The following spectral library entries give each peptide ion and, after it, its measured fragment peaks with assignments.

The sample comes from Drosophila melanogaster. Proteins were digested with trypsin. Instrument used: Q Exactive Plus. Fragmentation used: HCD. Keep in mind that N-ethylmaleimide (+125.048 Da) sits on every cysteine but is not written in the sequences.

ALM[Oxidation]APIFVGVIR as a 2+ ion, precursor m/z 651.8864
90.10 | 5
97.24 | 2
100.06 | 6
100.17 | 2
101.07 | 2
102.06 | 3
107.96 | 2
110.07 | 5
120.05 | 11
120.08 | 14 "imm F"
129.10 | 4
136.08 | 7
137.10 | 2
137.12 | 12
143.12 | 3
147.11 | 2
148.04 | 4
155.13 | 3
157.13 | 15 "a2"
175.12 | 6 "y1"
183.11 | 2
183.15 | 6 "internal-PI-CO"
185.13 | 15 "b2"
185.17 | 3 "internal-VI-CO"
191.09 | 16 "internal-M[Oxidation]A-CO"
199.18 | 3
200.14 | 2
201.12 | 3
211.14 | 5 "internal-PI"
213.16 | 3 "internal-VI"
219.08 | 16 "internal-M[Oxidation]A"
227.18 | 3
228.13 | 3
229.12 | 2
244.17 | 4
249.16 | 4
261.13 | 3 "internal-LM[Oxidation]"
268.17 | 3 "b3-CH4SO"
273.16 | 2
277.16 | 2
288.20 | 3 "y2"
289.12 | 3
302.15 | 3
332.16 | 39 "b3"
360.16 | 11
375.21 | 3 "a4"
396.27 | 2
403.20 | 11 "b4"
444.29 | 9 "y4"
450.79 | 19 "y8++"
527.82 | 4 "y10-CH4SO++"
532.29 | 3
542.30 | 4
543.36 | 5 "y5"
559.82 | 4 "y10++"
619.89 | 8 "precursor-CH4SO++"
690.43 | 13 "y6"
803.52 | 5 "y7"
878.43 | 2
900.57 | 100 "y8"
926.50 | 6
971.60 | 37 "y9"
1054.64 | 4 "y10-CH4SO"
1118.64 | 9 "y10"
P(correct): 0.99

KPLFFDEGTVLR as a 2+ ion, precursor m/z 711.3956
101.07 | 9
101.11 | 11 "a1"
102.06 | 20 "imm E"
110.07 | 23
120.08 | 42 "imm F"
128.11 | 18
129.10 | 69
130.09 | 14
136.08 | 35
137.12 | 21
138.06 | 20
147.11 | 22
155.13 | 21
169.10 | 9
175.12 | 33 "y1"
183.15 | 26 "internal-PL-CO"
185.13 | 15
199.18 | 100
201.12 | 11 "internal-TV"
207.11 | 22
211.14 | 30 "internal-PL"
215.14 | 13
216.10 | 13
219.08 | 29
225.12 | 15
226.16 | 37 "b2"
227.18 | 36
228.13 | 15
242.15 | 9
243.13 | 15
244.09 | 21
284.17 | 11
287.18 | 15
308.16 | 9
321.23 | 32 "b3-H2O"
326.17 | 18
339.24 | 21 "b3"
341.22 | 10
358.21 | 14 "internal-PLF"
486.31 | 16 "b4"
545.34 | 13 "y5"
604.81 | 9
647.35 | 45 "y11++"
659.87 | 42
667.89 | 33
674.39 | 29 "y6"
702.39 | 66 "precursor-H2O++"
702.89 | 80 "precursor-NH3++"
748.40 | 11 "b6"
781.42 | 40
789.42 | 28
789.93 | 9
837.96 | 10
895.43 | 12
906.45 | 15
919.46 | 46
936.48 | 43 "y8"
1020.51 | 24
1083.55 | 56 "y9"
1110.47 | 10
1137.56 | 12
1196.63 | 35 "y10"
1293.69 | 50 "y11"
1318.74 | 10
P(correct): 0.99